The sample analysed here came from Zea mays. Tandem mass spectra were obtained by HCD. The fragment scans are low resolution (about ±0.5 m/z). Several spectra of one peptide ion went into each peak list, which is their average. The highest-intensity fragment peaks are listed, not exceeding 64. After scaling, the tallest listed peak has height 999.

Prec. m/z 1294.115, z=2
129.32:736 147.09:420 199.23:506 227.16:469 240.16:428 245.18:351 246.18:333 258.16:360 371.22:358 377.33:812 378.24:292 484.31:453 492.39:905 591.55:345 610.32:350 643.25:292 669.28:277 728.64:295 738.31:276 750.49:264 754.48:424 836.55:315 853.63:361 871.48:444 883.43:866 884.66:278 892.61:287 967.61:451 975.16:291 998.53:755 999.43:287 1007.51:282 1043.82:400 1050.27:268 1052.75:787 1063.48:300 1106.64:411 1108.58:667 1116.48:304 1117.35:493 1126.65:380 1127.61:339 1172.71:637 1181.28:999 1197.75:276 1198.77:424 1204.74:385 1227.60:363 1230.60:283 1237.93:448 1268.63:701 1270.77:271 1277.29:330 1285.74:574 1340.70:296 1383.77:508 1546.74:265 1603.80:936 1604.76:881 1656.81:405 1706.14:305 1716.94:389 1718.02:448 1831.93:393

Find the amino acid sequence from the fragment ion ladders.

Precursor (2+) at m/z 1294.115: neutral mass 2586.215 Da.

From a start of water plus a proton (19.018), the y ions read from the C-terminal end:
y1 147.09: +128.07 = K/Q
y3 377.33: +230.24 = possibly D + D, or E + T, or M + V (order not shown)
y4 492.39: +115.06 = D
y5 591.55: +99.16 = V
y6 754.48: +162.93 = Y
y7 883.43: +128.95 = E
y8 998.53: +115.10 = D
y9 1126.65: +128.12 = K/Q
y10 1197.75: +71.10 = A
y11 1268.63: +70.88 = A
y12 1383.77: +115.14 = D
y13 1546.74: +162.97 = Y
y14 1603.80: +57.06 = G
y15 1716.94: +113.14 = L/I
y16 1831.93: +114.99 = D
What is left from the last y ion to MH+: 755.29 = a stretch that the mass alone does not identify

b-ion ladder, read starting at the N-terminus, from a single proton (1.007):
b2 227.16: +226.15 = possibly E + P, or L/I + L/I (order not shown)
b4 484.31: +257.15 = possibly A + W, or E + K/Q, or R + T (order not shown)
b? 871.48: +387.17 = a stretch that the mass alone does not identify
b? 1204.74: +333.26 = possibly F + W, or M(+15.99) + W (order not shown)

From b 484.31, y 1831.93 and the neutral mass: 271.99 = a stretch that the mass alone does not identify

From these steps alone: <226.15><257.15><271.99>DLGYDAA(K/Q)DEYVD<230.24>(K/Q). L stands for leucine or isoleucine, which have the same mass.

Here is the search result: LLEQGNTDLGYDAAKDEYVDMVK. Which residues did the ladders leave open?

Gap 226.15 -> LL (226.168)
Gap 257.15 -> EQ (257.101)
Gap 271.99 -> GNT (272.112)
Gap 230.24 -> MV (230.109)
Peptide mass: 2586.216 Da (calculated).

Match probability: 0.99
Peaks accounted for:
147.09	y1
377.33	y3
492.39	y4
591.55	y5
754.48	y6
883.43	y7
998.53	y8
1126.65	y9
1197.75	y10
1268.63	y11
1383.77	y12
1546.74	y13
1603.80	y14
1716.94	y15
1831.93	y16
1052.75	y19²⁺
1116.48	y20²⁺
1181.28	y21²⁺
1237.93	y22²⁺
227.16	b2
484.31	b4
871.48	b8
1204.74	b11
738.31	b7-H2O
199.23	a2
378.24	y3 isotope
999.43	y8 isotope
1127.61	y9 isotope
1604.76	y14 isotope
1718.02	y15 isotope